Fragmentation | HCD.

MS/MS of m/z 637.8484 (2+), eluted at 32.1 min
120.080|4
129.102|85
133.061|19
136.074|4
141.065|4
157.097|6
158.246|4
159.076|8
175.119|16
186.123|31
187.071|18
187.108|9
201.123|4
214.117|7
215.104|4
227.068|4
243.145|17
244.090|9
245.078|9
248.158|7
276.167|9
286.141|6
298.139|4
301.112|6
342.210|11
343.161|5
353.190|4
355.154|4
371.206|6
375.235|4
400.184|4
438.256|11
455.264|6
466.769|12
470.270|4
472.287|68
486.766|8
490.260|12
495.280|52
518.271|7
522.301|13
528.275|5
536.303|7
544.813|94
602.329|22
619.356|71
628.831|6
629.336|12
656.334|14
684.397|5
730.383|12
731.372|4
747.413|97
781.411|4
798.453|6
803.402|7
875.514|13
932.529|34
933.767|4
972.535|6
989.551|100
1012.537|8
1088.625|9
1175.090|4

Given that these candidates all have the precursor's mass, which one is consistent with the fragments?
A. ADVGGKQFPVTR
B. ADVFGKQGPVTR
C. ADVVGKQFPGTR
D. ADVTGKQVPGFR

A, that is, ADVGGKQFPVTR.

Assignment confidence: 0.99
What each peak is:
120.080  F immonium
129.102  internal VG-CO
157.097  internal VG
159.076  a2
175.119  y1
186.123  internal GK
187.071  b2
187.108  internal DV-CO
201.123  internal VT
214.117  internal VGG
215.104  internal DV
243.145  internal GGK
276.167  y2
286.141  b3
342.210  internal VGGK
343.161  b4
371.206  internal GGKQ
375.235  y3
400.184  b5
438.256  y7++
455.264  y4-NH3
466.769  y8++
472.287  y4
486.766  y9-NH3++
495.280  y9++
528.275  b6
536.303  y10-NH3++
544.813  y10++
602.329  y11++
619.356  y5
629.336  prec-NH3++
656.334  b7
730.383  y6-NH3
747.413  y6
803.402  b8
875.514  y7
932.529  y8
989.551  y9
1088.625  y10